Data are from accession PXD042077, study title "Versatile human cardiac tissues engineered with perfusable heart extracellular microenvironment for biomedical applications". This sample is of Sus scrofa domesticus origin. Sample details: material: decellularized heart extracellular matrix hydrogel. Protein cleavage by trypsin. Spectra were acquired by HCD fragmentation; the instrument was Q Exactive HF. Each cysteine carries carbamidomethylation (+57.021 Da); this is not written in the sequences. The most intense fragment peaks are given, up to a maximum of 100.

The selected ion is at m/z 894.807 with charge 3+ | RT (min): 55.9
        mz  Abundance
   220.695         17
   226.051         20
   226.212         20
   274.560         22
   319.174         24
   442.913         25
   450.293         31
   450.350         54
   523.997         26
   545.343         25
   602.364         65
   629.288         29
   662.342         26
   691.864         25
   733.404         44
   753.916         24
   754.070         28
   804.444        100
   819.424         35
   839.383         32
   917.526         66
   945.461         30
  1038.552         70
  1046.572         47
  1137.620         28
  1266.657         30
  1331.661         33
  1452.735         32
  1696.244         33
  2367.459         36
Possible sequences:
* VPGVVLSQEEVEGELAELAMGLLGSR 0.90
Modifications: none | Monoisotopic mass: 2681.3946 Da | Cleavages seen: 11 of 25 | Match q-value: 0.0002 | Measured neutral mass: 2681.399 Da
Assignments:
- y3, 319.174
- y5, 545.343
- y6, 602.364
- y7, 733.404
- y8, 804.444
- y9, 917.526
- b10, 1038.552
- y10, 1046.572
- b11, 1137.620
- b12, 1266.657
- b14, 1452.735